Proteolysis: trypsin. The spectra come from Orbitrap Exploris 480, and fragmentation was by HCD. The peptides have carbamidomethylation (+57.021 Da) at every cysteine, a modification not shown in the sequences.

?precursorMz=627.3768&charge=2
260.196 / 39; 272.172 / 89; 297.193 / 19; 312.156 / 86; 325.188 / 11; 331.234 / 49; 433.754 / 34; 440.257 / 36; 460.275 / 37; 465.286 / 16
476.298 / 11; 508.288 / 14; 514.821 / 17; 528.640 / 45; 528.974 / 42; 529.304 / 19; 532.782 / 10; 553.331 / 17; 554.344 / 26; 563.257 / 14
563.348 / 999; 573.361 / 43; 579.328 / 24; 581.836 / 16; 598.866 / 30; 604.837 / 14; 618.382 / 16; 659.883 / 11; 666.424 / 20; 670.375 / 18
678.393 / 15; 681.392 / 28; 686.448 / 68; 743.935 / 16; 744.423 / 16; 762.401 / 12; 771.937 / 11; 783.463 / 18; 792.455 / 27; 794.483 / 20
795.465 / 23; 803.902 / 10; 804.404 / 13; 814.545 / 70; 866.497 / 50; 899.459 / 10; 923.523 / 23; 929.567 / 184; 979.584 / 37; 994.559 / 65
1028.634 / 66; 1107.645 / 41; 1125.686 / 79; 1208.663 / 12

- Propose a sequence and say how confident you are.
  GAPVDKIIEAIK
Estimated confidence: firm, 99%
Other contenders: none found

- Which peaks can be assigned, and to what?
  y(10)++ 563.348 | y(8) 929.567 | int. PVD 312.156 | y(10) 1125.686 | y(7) 814.545 | y(6) 686.448 | y(9) 1028.634 | b(10) 994.559 | y(3) 331.234 | y(5) 573.361 | b(11) 1107.645 | y(2) 260.196 | y(4) 460.275 | y(11)++ 598.866 | b(7) 681.392 | y(10)-H2O++ 554.344 | b(9) 923.523 | b(8) 794.483 | a(4) 297.193 | int. PVDKI 553.331 | y(9)++ 514.821 | y(8)++ 465.286 | b(4) 325.188

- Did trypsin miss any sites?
  1, namely after K6.

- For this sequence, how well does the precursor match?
  Theoretical m/z 627.3768; mass error 0.0 ppm.

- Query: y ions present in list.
  y2, y3, y4, y5, y6, y7, y8, y9, y10 and y11.